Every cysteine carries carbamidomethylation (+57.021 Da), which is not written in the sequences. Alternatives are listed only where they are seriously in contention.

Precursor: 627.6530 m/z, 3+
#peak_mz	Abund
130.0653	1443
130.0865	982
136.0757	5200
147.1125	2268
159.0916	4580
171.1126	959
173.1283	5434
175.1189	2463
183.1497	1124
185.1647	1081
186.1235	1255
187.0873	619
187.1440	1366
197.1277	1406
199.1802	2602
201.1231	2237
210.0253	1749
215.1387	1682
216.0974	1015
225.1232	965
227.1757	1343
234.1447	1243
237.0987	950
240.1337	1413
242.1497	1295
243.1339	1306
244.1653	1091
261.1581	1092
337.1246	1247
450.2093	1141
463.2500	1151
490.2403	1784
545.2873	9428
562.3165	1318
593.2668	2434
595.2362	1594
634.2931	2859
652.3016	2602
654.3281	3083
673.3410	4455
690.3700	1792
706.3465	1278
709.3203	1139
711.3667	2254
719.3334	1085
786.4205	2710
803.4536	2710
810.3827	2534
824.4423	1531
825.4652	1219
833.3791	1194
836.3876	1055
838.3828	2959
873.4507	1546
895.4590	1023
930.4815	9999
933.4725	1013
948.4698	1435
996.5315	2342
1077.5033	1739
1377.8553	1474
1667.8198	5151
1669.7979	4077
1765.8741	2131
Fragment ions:
y1 +R: 175.1189
y4 +PLC: 545.2873
y5 +Q: 673.3410
y6 +L: 786.4205
y7 +S: 873.4507
y8 +G: 930.4815
b2 +[+27.9949]-HA: 237.0987
b7: 652.3016
b8 +W: 838.3828
b5-H2O: 490.2403
b7-H2O: 634.2931
b9-H2O: 933.4725
b11-H2O: 1077.5033
a8: 810.3827
internal ASG: 216.0974
imm. W: 159.0916
Interpretation: [+27.9949]-HALSASGWLGSLQPLCR (80%)
Precursor neutral mass: 1879.937 Da

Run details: This sample is of Arabidopsis thaliana origin. Experimental condition: strain: Col-0; material: root; treatment: biotin 150 µM, 1 h; extract: streptavidin pull-down of biotinylated proteins. Digestion protease: trypsin. Which instrument? Q Exactive HF. Fragments with a clear isotope pattern were recalculated as singly charged ions.